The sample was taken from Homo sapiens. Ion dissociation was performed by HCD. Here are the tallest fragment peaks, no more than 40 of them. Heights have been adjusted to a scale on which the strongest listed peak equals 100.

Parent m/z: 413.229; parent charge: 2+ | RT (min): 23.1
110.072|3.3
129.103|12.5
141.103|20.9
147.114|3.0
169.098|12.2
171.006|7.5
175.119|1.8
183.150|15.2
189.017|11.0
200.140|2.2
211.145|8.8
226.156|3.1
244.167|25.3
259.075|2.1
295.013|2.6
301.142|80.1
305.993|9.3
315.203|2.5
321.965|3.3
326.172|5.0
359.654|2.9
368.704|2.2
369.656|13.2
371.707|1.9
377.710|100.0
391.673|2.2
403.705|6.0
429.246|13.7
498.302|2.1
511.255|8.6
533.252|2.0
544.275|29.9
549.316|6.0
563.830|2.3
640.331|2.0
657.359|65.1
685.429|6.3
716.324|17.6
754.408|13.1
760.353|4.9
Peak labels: 129.10 [y1-H2O], 141.10 [a2], 147.11 [y1], 169.10 [b2], 183.15 [int. PL-CO], 211.15 [int. PL], 226.16 [y2-H2O], 244.17 [y2], 315.20 [y3], 326.17 [int. PLD], 368.70 [y7-H2O 2+], 377.71 [y7 2+], 429.25 [y4], 511.26 [b5], 544.28 [y5], 640.33 [y6-NH3], 657.36 [y6], 754.41 [y7]
ID: APLDNAPK (99%)
Modified residues: none
Chemical formula: C36H60N10O12
Calculated mass: 824.4392 Da
Matched intensity: 64%
From protein: Large ribosomal subunit protein bL12m (MRPL12, P52815)
Residues: 51-58